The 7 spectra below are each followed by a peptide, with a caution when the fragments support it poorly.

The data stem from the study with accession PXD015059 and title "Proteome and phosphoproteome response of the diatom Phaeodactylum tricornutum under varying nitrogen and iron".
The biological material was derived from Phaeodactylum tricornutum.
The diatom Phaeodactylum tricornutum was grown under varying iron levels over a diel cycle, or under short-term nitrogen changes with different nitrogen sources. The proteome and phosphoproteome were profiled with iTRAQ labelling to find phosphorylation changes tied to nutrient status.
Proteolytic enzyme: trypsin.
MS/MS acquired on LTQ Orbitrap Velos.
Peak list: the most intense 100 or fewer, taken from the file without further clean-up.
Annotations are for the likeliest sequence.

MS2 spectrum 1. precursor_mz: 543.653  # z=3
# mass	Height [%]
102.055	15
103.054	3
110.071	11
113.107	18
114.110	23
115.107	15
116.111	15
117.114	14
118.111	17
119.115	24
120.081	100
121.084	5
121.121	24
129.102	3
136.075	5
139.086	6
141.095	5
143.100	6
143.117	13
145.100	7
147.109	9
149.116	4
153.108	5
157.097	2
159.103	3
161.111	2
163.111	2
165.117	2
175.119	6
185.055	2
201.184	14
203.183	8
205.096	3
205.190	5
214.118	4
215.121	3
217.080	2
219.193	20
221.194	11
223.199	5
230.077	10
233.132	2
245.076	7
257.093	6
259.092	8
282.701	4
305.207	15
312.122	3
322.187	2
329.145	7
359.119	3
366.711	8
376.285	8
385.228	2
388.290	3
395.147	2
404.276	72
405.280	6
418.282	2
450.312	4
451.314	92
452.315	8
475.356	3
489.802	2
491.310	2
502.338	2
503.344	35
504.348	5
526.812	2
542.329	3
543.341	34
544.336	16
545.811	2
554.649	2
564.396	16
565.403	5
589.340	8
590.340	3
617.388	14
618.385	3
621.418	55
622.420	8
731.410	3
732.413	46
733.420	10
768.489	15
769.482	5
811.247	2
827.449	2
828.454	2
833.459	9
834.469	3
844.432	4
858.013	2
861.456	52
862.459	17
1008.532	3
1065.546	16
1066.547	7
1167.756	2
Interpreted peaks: y1 = 451.314, y2 = 564.396, y2(2+) = 282.701, y3 = 621.418, y4 = 768.489, b1 = 404.276, b2 = 503.344, b3 = 617.388, b4 = 732.413, b5 = 861.456, b6 = 1008.532, b7 = 1065.546, b5-NH3 = 844.432, a1 = 376.285, a2 = 475.356, a5 = 833.459, internal FG = 205.096, internal VN = 214.118, internal DE-CO = 217.080, internal ND = 230.077, internal DE = 245.076, internal VND = 329.145, internal NDE = 359.119, Imm-E = 102.055, tag reporter = 113.107, tag reporter = 114.110, tag reporter = 115.107, tag reporter = 116.111, tag reporter = 117.114, tag reporter = 118.111, tag reporter = 119.115, tag reporter = 121.121, b1 isotope = 405.280, y1 isotope = 452.315, b2 isotope = 504.348, y2 isotope = 565.403, y3 isotope = 622.420, b4 isotope = 733.420, a5 isotope = 834.469, b5 isotope = 862.459, b7 isotope = 1066.547
Putative peptide: (itraq8)-VVNDEFGLK(itraq8)
P(correct): 99%
Monoisotopic mass: 1627.9395 Da | Organism: Phaeodactylum tricornutum | Observed mass: 1627.937 Da | Order not shown by the fragments: none

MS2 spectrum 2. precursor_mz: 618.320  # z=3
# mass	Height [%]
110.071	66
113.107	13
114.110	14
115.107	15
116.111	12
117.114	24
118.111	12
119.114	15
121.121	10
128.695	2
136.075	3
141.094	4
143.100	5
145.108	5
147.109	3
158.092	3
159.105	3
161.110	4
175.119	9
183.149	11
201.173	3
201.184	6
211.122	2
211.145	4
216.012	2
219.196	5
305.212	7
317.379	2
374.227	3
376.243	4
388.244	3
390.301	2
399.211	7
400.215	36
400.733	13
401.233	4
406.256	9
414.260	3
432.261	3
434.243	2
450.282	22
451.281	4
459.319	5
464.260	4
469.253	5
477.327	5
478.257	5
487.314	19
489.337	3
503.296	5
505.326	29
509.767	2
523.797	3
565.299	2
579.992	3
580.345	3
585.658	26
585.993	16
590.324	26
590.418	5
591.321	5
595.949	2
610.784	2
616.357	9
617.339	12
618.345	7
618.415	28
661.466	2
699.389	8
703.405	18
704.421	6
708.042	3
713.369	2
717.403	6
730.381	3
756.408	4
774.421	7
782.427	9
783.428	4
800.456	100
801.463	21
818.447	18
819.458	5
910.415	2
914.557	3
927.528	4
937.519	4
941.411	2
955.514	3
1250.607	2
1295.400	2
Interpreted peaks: y1 = 175.119, y4 = 432.261, y5 = 503.296, y6 = 590.324, y7 = 703.405, y8 = 800.456, y8(2+) = 400.733, y9 = 937.519, b2 = 505.326, y1-NH3 = 158.092, b2-H2O = 487.314, b3-H2O = 616.357, b4-H3PO4 = 717.403, b5-H3PO4 = 818.447, b6-H3PO4 = 955.514, b6-H3PO4(2+) = 478.257, a2 = 477.327, prec-H3PO4(3+) = 585.658, internal PL-CO = 183.149, internal PL = 211.145, Imm-H = 110.071, intact tag = 305.212, tag reporter = 113.107, tag reporter = 114.110, tag reporter = 115.107, tag reporter = 116.111, tag reporter = 117.114, tag reporter = 118.111, tag reporter = 119.114, tag reporter = 121.121, y8(2+) isotope = 401.233, prec-H3PO4(3+) isotope = 585.993, y8 isotope = 801.463
Putative peptide: (itraq8)-SIET(ph)THPLSASLGR
P(correct): 55%
Other possibilities: (itraq8)-S(ph)IETTHPLSASLGR - 35%; (itraq8)-SIETT(ph)HPLSASLGR - 5%
Organism: Phaeodactylum tricornutum | Observed mass: 1851.938 Da

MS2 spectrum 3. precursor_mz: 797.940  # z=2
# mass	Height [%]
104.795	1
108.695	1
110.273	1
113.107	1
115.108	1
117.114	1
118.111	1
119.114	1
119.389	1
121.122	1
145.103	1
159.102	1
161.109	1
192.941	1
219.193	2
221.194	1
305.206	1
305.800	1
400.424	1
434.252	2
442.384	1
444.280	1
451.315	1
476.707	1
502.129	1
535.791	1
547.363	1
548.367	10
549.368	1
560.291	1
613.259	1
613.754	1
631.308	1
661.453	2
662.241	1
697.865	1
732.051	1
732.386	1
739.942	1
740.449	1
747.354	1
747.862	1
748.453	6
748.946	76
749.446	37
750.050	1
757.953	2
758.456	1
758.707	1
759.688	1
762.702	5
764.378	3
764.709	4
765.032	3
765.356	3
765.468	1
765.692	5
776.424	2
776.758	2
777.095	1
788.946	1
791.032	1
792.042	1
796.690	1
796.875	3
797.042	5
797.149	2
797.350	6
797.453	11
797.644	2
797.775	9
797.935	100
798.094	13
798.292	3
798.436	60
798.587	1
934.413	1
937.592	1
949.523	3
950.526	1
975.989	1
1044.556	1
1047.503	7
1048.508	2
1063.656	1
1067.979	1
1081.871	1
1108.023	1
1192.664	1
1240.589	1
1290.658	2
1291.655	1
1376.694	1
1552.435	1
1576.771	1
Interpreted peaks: y1 = 451.315, y2 = 548.367, y3 = 661.453, y5 = 937.592, b1 = 434.252, b5 = 934.413, b6 = 1047.503, y7-H3PO4 = 1063.656, b3-H3PO4 = 560.291, b6-H3PO4 = 949.523, prec-H3PO4(2+) = 748.946, prec(2+) = 797.935, tag reporter = 113.107, tag reporter = 115.108, tag reporter = 117.114, tag reporter = 118.111, tag reporter = 119.114, tag reporter = 121.122, y2 isotope = 549.368, prec-H3PO4(2+) isotope = 749.446, prec(2+) isotope = 798.436, b6-H3PO4 isotope = 950.526, b6 isotope = 1048.508
Putative peptide: (itraq8)-EGS(ph)YIIPK(itraq8)
P(correct): 99%
Monoisotopic mass: 1593.8629 Da | Organism: Phaeodactylum tricornutum | Observed mass: 1593.865 Da | Order not shown by the fragments: G2-S3, Y4-I5

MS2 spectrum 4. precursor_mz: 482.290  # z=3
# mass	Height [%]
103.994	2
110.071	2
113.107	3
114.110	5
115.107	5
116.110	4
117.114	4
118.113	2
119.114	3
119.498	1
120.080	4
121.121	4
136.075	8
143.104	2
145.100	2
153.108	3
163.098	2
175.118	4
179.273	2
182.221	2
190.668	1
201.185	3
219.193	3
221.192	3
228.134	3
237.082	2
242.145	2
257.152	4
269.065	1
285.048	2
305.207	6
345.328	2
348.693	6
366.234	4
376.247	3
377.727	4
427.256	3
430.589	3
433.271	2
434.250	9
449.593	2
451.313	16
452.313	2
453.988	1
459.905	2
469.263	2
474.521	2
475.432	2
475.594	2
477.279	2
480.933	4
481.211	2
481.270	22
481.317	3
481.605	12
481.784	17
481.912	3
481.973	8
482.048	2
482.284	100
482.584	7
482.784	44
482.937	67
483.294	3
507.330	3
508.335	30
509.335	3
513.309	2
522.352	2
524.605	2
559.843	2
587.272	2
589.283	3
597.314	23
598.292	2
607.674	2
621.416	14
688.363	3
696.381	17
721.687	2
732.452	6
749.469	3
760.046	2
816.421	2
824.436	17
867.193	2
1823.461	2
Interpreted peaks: y1 = 451.313, y2 = 508.335, y3 = 621.416, y4 = 749.469, b1 = 434.250, b2 = 597.314, b3 = 696.381, b4 = 824.436, y4-NH3 = 732.452, prec(3+) = 482.284, internal VQ = 228.134, internal QI = 242.145, Imm-Y = 136.075, intact tag = 305.207, tag reporter = 113.107, tag reporter = 114.110, tag reporter = 115.107, tag reporter = 116.110, tag reporter = 117.114, tag reporter = 118.113, tag reporter = 119.114, tag reporter = 121.121, y1 isotope = 452.313, y2 isotope = 509.335
Putative peptide: (itraq8)-EYVQIGK(itraq8)
P(correct): 99%
Monoisotopic mass: 1443.8547 Da | Organism: Phaeodactylum tricornutum | Observed mass: 1443.848 Da | Order not shown by the fragments: none

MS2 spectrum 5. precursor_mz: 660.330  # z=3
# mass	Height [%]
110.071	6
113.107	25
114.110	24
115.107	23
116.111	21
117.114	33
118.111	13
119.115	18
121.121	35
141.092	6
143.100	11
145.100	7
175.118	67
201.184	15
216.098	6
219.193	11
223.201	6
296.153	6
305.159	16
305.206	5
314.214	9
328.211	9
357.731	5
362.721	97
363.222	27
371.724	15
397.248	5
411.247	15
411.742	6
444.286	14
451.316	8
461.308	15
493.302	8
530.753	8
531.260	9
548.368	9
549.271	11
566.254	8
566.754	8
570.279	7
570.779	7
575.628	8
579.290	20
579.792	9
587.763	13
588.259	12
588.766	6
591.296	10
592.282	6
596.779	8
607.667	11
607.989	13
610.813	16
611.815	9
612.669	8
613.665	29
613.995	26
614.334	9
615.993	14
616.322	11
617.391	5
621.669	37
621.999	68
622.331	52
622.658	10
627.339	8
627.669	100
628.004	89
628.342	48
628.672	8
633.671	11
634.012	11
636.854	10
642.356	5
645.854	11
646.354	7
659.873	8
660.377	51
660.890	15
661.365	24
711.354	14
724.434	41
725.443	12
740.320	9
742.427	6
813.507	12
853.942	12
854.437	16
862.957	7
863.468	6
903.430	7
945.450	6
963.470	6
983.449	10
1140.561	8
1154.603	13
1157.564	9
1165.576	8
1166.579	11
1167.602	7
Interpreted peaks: y1 = 175.118, y4(2+) = 305.159, y8 = 963.470, y9(2+) = 530.753, y10 = 1157.564, y10(2+) = 579.290, b1 = 461.308, b3(2+) = 328.211, y4-H2O = 591.296, y4-NH3 = 592.282, y4-H2O(2+) = 296.153, y8-H2O = 945.450, y10-NH3 = 1140.561, y10-H2O(2+) = 570.279, y10-NH3(2+) = 570.779, b4-H3PO4 = 724.434, b4-H3PO4(2+) = 362.721, b5-H3PO4(2+) = 411.247, b8-H2O = 1166.579, b8-NH3 = 1167.602, b10-H3PO4(2+) = 636.854, b13-H3PO4(2+) = 853.942, prec-H3PO4(3+) = 627.669, tag reporter = 113.107, tag reporter = 114.110, tag reporter = 115.107, tag reporter = 116.111, tag reporter = 117.114, tag reporter = 118.111, tag reporter = 119.115, tag reporter = 121.121, b4-H3PO4(2+) isotope = 363.222, y10(2+) isotope = 579.792, prec-H3PO4(3+) isotope = 628.004, prec-H3PO4(3+) 2nd isotope = 628.342, prec-H3PO4(3+) 3rd isotope = 628.672, b4-H3PO4 isotope = 725.443, b13-H3PO4(2+) isotope = 854.437
Putative peptide: (itraq8)-RPPS(ph)PPPAADYRDR
P(correct): 99%
Monoisotopic mass: 1977.9729 Da | Organism: Phaeodactylum tricornutum | Observed mass: 1977.968 Da | Order not shown by the fragments: P7-D10, Y11-D13

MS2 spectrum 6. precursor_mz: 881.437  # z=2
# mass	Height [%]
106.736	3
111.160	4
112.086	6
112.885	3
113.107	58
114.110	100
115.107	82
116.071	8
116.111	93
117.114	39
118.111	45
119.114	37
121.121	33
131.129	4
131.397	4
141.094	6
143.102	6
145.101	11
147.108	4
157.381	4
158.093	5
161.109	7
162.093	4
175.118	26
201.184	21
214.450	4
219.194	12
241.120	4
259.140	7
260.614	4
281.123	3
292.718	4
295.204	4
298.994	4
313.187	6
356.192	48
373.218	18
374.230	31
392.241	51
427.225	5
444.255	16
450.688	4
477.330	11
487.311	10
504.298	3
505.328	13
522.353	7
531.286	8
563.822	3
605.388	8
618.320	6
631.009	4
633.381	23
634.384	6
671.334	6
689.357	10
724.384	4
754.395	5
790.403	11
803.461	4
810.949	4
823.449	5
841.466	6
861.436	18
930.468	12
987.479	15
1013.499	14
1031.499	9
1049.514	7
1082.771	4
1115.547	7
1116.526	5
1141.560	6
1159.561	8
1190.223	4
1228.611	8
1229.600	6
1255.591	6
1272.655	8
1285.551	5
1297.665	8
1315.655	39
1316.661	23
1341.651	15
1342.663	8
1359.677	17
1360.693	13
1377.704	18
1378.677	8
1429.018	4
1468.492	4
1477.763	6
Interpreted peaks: y1 = 175.118, y3 = 373.218, y4 = 444.255, y5 = 531.286, y6 = 618.320, y7 = 689.357, y8 = 790.403, y9 = 861.436, b1 = 392.241, b2 = 505.328, b3 = 633.381, y1-NH3 = 158.093, y2-NH3 = 259.140, y3-NH3 = 356.192, y4-NH3 = 427.225, y7-H2O = 671.334, y10-H3PO4 = 930.468, y11-H3PO4 = 1031.499, y12-H3PO4 = 1159.561, y13-H3PO4 = 1272.655, b2-H2O = 487.311, b5-H3PO4 = 803.461, a2 = 477.330, a3 = 605.388, Imm-R-NH3 = 112.086, tag reporter = 113.107, tag reporter = 114.110, tag reporter = 115.107, tag reporter = 116.111, tag reporter = 117.114, tag reporter = 118.111, tag reporter = 119.114, tag reporter = 121.121, b3 isotope = 634.384
Putative peptide: (itraq8)-SLQTS(ph)ATASSAPTR
P(correct): 95%
Monoisotopic mass: 1760.8613 Da | Organism: Phaeodactylum tricornutum | Observed mass: 1760.859 Da | Order not shown by the fragments: T4-S5, P12-T13

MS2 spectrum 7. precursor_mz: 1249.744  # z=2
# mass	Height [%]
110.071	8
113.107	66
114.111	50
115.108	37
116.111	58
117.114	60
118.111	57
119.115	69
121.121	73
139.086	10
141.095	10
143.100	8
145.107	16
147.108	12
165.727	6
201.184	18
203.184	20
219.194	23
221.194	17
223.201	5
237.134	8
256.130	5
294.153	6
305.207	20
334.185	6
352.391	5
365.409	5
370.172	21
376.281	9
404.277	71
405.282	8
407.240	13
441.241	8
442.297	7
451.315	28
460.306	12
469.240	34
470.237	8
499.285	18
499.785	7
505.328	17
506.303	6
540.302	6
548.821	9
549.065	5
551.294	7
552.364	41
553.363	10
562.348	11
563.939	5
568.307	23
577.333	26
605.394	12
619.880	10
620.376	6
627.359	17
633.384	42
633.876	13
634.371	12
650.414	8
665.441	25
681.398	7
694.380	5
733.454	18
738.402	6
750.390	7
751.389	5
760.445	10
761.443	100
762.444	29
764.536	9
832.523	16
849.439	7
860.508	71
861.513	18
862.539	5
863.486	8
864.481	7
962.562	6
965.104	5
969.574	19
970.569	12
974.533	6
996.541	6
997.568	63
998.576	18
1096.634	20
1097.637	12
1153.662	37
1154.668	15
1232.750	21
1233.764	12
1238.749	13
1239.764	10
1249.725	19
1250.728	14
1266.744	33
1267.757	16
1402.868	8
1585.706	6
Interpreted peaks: y1 = 451.315, y2 = 552.364, y3 = 665.441, y9 = 1232.750, y11 = 1402.868, b1 = 404.277, b2 = 505.328, b3 = 562.348, b4 = 633.384, b5 = 761.443, b6 = 860.508, b7 = 997.568, b8 = 1096.634, b9 = 1153.662, b9(2+) = 577.333, b10 = 1266.744, b10(2+) = 633.876, a1 = 376.281, a4 = 605.394, a7 = 969.574, a10 = 1238.749, internal VH = 237.134, internal PAS = 256.130, internal HVG = 294.153, internal PASN = 370.172, internal HVGI = 407.240, internal PASNV = 469.240, internal PASNVV = 568.307, Imm-H = 110.071, tag reporter = 113.107, tag reporter = 114.111, tag reporter = 115.108, tag reporter = 116.111, tag reporter = 117.114, tag reporter = 118.111, tag reporter = 119.115, tag reporter = 121.121, b1 isotope = 405.282, y2 isotope = 553.363, b5 isotope = 762.444, b6 isotope = 861.513, a7 isotope = 970.569, b7 isotope = 998.576, b8 isotope = 1097.637, b9 isotope = 1154.668, y9 isotope = 1233.764, b10 isotope = 1267.757
Putative peptide: (itraq8)-VTGAQVHVGIPASNVVITK(itraq8)
P(correct): 99%
Monoisotopic mass: 2497.4842 Da | Organism: Phaeodactylum tricornutum | Observed mass: 2497.473 Da | Order not shown by the fragments: P11-V16